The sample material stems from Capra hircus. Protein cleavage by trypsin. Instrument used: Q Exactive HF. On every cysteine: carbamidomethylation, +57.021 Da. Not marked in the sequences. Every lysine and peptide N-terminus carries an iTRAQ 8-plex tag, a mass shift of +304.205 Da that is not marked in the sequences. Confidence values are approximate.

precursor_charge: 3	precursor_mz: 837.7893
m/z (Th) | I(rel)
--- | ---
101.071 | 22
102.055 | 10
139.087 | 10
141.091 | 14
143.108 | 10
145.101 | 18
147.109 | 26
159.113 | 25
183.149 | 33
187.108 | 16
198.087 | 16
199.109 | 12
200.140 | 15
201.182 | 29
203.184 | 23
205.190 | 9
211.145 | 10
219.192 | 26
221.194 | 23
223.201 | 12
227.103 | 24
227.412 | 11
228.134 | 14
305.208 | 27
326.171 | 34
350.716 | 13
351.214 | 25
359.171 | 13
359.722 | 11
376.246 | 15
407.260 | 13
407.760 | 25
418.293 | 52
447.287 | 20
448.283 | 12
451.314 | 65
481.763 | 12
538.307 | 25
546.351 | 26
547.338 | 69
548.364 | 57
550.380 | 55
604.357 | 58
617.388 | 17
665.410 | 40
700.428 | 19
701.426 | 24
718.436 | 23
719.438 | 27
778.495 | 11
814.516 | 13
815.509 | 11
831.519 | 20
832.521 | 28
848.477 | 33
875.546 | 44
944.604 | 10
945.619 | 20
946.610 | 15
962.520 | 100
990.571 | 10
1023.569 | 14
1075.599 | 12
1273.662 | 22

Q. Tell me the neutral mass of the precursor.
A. Using (m/z − 1.00728) × 3, the mass is 2510.346 Da.

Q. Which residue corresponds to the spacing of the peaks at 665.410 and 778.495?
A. Gap 113.085: leucine or isoleucine (L/I), residue mass 113.084.

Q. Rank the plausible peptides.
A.
  LEGPFNIESVMDPIDVK (0.99)

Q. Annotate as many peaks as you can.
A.
mz,ion
102.055,immonium E
326.171,internal-DPI
359.171,internal-PFN
418.293,b1
451.314,y1
547.338,b2
550.380,y2
604.357,b3
665.410,y3
778.495,y4
848.477,b5
875.546,y5
962.520,b6
990.571,y6
1075.599,b7
1273.662,b9-H2O

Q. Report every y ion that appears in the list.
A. y1, y2, y3, y4, y5 and y6.

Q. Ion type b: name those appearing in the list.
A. b1, b2, b3, b5, b6 and b7.

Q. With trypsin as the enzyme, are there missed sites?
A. None present.